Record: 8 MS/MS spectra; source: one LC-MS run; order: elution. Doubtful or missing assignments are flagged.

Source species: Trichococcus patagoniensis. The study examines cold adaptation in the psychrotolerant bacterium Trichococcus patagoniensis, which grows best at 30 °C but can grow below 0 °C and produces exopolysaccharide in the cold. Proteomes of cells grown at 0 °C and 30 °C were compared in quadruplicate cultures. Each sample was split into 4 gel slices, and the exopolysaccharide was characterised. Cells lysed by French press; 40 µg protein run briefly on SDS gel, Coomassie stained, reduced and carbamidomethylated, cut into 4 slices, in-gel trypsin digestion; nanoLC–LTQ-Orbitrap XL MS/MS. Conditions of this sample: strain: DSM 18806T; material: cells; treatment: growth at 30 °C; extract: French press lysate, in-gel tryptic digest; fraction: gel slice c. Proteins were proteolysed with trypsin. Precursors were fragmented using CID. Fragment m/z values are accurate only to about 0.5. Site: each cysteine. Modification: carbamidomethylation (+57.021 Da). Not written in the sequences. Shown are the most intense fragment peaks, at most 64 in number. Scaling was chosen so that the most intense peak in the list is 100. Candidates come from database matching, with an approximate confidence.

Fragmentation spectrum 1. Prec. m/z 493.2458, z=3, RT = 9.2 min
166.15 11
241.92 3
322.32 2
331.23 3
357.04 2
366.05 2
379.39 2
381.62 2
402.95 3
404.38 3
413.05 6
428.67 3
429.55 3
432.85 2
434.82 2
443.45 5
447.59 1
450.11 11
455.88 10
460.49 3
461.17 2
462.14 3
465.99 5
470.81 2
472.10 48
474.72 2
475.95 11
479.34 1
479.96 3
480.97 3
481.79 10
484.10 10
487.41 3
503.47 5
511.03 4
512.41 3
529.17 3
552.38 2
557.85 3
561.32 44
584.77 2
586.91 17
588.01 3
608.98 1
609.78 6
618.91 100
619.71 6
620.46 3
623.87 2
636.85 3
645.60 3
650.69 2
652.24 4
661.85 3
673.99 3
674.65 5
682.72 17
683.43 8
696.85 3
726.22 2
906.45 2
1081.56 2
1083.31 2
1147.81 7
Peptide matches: {"IKDHVM(+15.99)EYDRR": "almost certain"}
Monoisotopic mass: 1476.7143 Da
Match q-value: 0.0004
Neutral mass: 1476.716 Da
Peak annotations:
ion	m/z
y(2)^2+	166.15
y(2)	331.23
y(6)^2+	443.45
y(10)^3+	455.88
y(7)-18^2+ or y(7)-17^2+	484.10
y(8)^2+	561.32
y(9)^2+	618.91
b(10)^2+	652.24
y(10)^2+	682.72

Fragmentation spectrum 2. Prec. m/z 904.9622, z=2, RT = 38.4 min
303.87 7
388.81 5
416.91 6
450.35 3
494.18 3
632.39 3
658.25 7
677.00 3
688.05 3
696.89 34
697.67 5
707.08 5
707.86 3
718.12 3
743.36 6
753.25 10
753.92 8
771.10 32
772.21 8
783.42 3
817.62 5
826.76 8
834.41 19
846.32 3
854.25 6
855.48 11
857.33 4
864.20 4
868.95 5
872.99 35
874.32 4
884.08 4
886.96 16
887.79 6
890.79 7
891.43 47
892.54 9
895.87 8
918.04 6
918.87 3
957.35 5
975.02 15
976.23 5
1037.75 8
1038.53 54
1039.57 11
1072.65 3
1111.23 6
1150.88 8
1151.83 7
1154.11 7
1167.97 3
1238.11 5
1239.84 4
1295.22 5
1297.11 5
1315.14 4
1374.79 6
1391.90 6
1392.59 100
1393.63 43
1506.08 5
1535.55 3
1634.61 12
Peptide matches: {"VGM(+15.99)LPGSIFGPGGEGYVR": "almost certain"}
Monoisotopic mass: 1807.8927 Da
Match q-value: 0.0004
Neutral mass: 1807.910 Da
Peak annotations:
ion	m/z
b(3)	303.87
y(4)	494.18
b(7)	658.25
y(14)^2+	696.89
a(8)	743.36
b(8)-18 or y(15)^2+	753.25
b(8)	771.10
b(8) iso1	772.21
y(8)	834.41
y(17)^2+	855.48
y(9)-17	874.32
y(9)	891.43
y(9) iso1	892.54
parent-18^2+	895.87
b(10)-18	957.35
y(10)	1038.53
y(10) iso1	1039.57
b(11)	1072.65
y(14)	1392.59
y(14) iso1	1393.63
b(16)	1535.55
b(17)	1634.61

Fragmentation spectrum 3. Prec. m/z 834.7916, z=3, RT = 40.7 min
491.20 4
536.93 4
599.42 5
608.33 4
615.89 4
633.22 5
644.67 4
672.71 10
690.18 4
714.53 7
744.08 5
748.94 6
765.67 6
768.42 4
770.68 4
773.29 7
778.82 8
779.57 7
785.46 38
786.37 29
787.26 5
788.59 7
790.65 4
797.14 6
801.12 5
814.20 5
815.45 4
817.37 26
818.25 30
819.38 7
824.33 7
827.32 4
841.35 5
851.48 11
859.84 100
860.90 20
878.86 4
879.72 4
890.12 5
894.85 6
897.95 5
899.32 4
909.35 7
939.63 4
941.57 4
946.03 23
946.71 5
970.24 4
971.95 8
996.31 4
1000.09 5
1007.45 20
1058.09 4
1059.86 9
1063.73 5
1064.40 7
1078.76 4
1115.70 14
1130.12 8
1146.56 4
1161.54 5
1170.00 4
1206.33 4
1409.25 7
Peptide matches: {"TFKLPVVPANM(+15.99)QTILDEELAEK": "more likely than not"}
Neutral mass: 2501.353 Da
Peak annotations:
ion	m/z
b(7)-17	768.42
b(14)^2+	778.82
b(7)	785.46
y(15)^2+	859.84
y(18)^2+	1007.45
y(19)^2+	1063.73
b(19)^2+	1078.76

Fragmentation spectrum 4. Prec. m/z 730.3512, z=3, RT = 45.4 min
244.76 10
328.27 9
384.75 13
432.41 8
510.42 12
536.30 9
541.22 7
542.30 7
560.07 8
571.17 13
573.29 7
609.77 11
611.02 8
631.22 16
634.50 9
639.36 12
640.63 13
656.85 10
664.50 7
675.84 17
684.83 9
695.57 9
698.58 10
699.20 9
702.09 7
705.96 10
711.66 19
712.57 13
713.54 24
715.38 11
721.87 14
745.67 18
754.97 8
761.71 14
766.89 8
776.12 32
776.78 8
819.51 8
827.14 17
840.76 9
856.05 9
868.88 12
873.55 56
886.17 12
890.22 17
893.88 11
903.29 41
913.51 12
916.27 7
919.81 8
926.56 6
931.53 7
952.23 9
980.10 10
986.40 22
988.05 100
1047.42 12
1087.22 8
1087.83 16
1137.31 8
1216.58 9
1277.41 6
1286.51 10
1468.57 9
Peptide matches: {"TLAVPIVHMMDAAAEEGDYR": "almost certain"}
Monoisotopic mass: 2188.0293 Da
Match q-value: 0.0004
Neutral mass: 2188.032 Da
Peak annotations:
ion	m/z
y(6)^2+	384.75
y(4)	510.42
y(5)	639.36
b(12)^2+	640.63
b(13)^2+	675.84
b(14)^2+	711.66
b(15)-18^2+	766.89
b(15)^2+	776.12
b(16)^2+	840.76
b(17)^2+	868.88
y(16)^2+	903.29
b(18)^2+	926.56
y(18)^2+	988.05

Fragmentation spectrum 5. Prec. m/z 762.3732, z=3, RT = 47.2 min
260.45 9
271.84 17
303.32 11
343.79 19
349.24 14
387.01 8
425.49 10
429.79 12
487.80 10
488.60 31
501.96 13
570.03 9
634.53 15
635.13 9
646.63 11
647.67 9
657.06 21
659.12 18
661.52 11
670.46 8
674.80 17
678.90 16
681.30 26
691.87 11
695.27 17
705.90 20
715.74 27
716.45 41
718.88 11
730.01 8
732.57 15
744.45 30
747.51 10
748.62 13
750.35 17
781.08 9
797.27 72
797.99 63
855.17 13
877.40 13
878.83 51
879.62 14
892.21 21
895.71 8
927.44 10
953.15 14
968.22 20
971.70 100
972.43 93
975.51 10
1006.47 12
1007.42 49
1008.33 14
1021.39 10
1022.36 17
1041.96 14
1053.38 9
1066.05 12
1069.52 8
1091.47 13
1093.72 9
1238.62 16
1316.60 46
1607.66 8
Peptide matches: {"WGVWYYNPEDPSIFVEKR": "almost certain"}
Monoisotopic mass: 2284.0953 Da
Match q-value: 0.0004
Neutral mass: 2284.098 Da
Peak annotations:
ion	m/z
y(2)	303.32
y(8)^2+	488.60
y(11)^2+	659.12
b(11)-18^2+	695.27
y(12)^2+	715.74
y(13)^2+	797.27
y(14)^2+	878.83
b(15)^2+	927.44
y(15)^2+	971.70
y(8)	975.51
y(16)^2+	1021.39
y(11)	1316.60
b(13)	1607.66

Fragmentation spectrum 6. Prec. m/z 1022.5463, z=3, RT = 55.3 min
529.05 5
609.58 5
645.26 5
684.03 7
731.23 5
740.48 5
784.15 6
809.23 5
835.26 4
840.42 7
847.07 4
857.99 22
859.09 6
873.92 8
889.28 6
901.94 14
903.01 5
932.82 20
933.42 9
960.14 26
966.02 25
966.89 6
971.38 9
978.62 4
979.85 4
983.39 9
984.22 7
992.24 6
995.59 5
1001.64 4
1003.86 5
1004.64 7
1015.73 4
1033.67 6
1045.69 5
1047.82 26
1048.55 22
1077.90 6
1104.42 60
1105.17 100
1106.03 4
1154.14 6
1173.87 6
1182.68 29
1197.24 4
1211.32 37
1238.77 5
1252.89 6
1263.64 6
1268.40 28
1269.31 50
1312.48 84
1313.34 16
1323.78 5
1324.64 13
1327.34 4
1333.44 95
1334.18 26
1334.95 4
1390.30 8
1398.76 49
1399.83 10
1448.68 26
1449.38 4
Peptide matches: {"VAVMEDGGVIEYGSILDIFTKPQNQLTK": "highly likely"}
Monoisotopic mass: 3064.5791 Da
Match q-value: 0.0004
Neutral mass: 3064.617 Da
Peak annotations:
ion	m/z
b(6)	645.26
y(16)^2+	901.94
y(25)^3+	932.82
y(26)^3+	966.02
b(10)	971.38
y(17)^2+	983.39
y(18)^2+	1047.82
y(19)^2+	1104.42
y(20)^2+	1154.14
y(21)^2+	1182.68
y(22)^2+	1211.32
b(12)	1263.64
y(24)-17^2+ or y(24)-18^2+	1324.64
y(24)^2+	1333.44
y(25)^2+	1398.76
y(26)^2+	1448.68

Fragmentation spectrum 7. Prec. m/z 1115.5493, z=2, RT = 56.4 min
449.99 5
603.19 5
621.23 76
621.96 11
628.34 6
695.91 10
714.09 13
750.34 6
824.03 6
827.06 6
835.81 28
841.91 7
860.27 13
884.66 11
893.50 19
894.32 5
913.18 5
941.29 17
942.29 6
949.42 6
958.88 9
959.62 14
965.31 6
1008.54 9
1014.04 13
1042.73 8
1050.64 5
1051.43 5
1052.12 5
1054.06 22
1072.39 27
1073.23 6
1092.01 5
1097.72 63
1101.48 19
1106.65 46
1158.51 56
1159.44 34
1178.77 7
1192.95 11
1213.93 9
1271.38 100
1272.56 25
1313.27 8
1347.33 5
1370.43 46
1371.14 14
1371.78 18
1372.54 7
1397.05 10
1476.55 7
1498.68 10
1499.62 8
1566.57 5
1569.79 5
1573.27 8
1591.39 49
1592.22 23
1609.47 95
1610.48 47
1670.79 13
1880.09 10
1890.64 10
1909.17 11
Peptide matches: {"ESVEDTAKVLGSMFDGIEFR": "almost certain"}
Monoisotopic mass: 2229.0623 Da
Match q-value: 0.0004
Neutral mass: 2229.084 Da
Peak annotations:
ion	m/z
y(5)-18	603.19
y(5)	621.23
b(7)-18	714.09
y(15)-18^2+	827.06
y(15)^2+	835.81
b(8)	860.27
y(16)^2+	893.50
b(9)-18	941.29
b(9)	959.62
b(10)	1072.39
b(10) iso1	1073.23
y(9)	1101.48
parent-18^2+	1106.65
y(10)	1158.51
y(10) iso1	1159.44
y(11)	1271.38
y(11) iso1	1272.56
b(13)	1347.33
y(12)	1370.43
b(14)-18	1476.55
y(13)	1498.68
y(13) iso1	1499.62
y(14)	1569.79
b(15)	1609.47
b(15) iso1	1610.48
y(15)	1670.79
b(18)-18	1890.64

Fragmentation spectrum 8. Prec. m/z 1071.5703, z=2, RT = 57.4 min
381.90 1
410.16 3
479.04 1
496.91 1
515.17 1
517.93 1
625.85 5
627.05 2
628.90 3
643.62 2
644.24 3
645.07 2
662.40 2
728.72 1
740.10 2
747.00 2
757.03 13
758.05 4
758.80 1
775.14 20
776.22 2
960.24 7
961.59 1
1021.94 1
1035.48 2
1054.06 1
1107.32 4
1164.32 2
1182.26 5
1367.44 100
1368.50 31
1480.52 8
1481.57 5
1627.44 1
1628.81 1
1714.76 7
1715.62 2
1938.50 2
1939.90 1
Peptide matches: {"EQGISFIPYFPFASGLLAGK": "highly likely"}
Monoisotopic mass: 2141.1197 Da
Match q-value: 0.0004
Neutral mass: 2141.126 Da
Peak annotations:
ion	m/z
a(7)	747.00
b(7)-18	757.03
b(7)	775.14
b(7) iso1	776.22
y(10)	960.24
y(11)	1107.32
b(10)-18	1164.32
b(10)	1182.26
y(13)	1367.44
y(13) iso1	1368.50
y(14)	1480.52
y(14) iso1	1481.57
y(16)	1714.76
y(16) iso1	1715.62